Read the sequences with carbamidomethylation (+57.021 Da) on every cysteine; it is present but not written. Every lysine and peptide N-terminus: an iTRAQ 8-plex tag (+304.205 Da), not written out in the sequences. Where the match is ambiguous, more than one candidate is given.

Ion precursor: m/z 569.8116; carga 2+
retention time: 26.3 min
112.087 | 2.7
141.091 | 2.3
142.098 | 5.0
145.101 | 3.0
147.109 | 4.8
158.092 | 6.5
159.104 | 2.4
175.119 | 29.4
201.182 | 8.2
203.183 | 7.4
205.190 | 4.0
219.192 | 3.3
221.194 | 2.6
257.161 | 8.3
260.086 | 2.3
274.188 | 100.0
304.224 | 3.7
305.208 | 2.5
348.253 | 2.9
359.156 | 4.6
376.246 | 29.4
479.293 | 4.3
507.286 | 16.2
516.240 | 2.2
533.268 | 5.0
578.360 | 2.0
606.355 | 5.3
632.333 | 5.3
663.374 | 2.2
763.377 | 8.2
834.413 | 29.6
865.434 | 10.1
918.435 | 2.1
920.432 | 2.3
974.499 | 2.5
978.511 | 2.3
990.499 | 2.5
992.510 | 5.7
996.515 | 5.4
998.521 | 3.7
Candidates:
1. AMVGSDVR (prob. 99%)
Chemical formula: C40[13C]7H83N14[15N]O15S
Monoisotopic mass: 1137.6119 Da
Precursor error: -2.9 ppm
Species: Capra hircus
Order taken from the database: S5-D6
Matched peaks: imm R-NH3 112.09 | y1-NH3+ 158.09 | y1+ 175.12 | y2-NH3+ 257.16 | internal GSD 260.09 | y2+ 274.19 | a1+ 348.25 | internal VGSD 359.16 | b1+ 376.25 | a2+ 479.29 | b2+ 507.29 | y5-NH3+ 516.24 | y5+ 533.27 | a3+ 578.36 | b3+ 606.36 | y6+ 632.33 | b4+ 663.37 | y7+ 763.38 | b6+ 865.43

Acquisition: Species: Capra hircus. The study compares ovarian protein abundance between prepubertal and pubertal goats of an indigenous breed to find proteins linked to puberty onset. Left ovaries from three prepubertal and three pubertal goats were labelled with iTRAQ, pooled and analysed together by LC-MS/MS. Sample details: strain: Anhui white goat; material: ovary; itraq mix: prepubertal and pubertal ovaries. Digestion: trypsin. Measurements were performed with Q Exactive HF as the instrument.